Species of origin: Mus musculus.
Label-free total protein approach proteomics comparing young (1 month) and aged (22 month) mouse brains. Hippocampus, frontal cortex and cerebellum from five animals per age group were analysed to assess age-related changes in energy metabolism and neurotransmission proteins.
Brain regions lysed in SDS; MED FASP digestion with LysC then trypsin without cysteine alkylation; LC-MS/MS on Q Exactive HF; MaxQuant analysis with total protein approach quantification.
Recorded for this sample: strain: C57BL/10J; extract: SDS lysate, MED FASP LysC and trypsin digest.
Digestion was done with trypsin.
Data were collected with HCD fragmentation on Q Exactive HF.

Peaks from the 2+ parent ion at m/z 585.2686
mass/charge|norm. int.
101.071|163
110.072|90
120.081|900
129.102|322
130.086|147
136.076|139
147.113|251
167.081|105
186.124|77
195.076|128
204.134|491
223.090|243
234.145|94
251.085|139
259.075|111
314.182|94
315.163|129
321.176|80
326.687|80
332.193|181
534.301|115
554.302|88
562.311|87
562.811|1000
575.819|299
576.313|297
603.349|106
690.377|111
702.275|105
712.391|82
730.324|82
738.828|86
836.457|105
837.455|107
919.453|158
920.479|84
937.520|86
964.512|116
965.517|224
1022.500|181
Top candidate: FCDNSSAIQGK - 0.99
Modifications: none
Chemical formula: C48H76N14O18S
Calculated monoisotopic mass: 1168.5183 Da
Cleavages seen: 6 of 10
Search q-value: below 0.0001
Protein: Phosphoribosylformylglycinamidine synthase (Pfas, Q5SUR0)
Protein positions: 269-279
Species: Mus musculus
Observed mass: 1168.523 Da
Residues the ladder does not order: F1-C2, D3-N4, S6-I8
Peaks accounted for: 101.071 [immonium Q]; 120.081 [immonium F]; 129.102 [y1-18]; 130.086 [y1-17]; 147.113 [y1]; 186.124 [y2-18]; 204.134 [y2]; 223.090 [a2]; 251.085 [b2]; 314.182 [y3-18]; 315.163 [y3-17]; 332.193 [y3]; 603.349 [y6]; 690.377 [y7]; 919.453 [y9]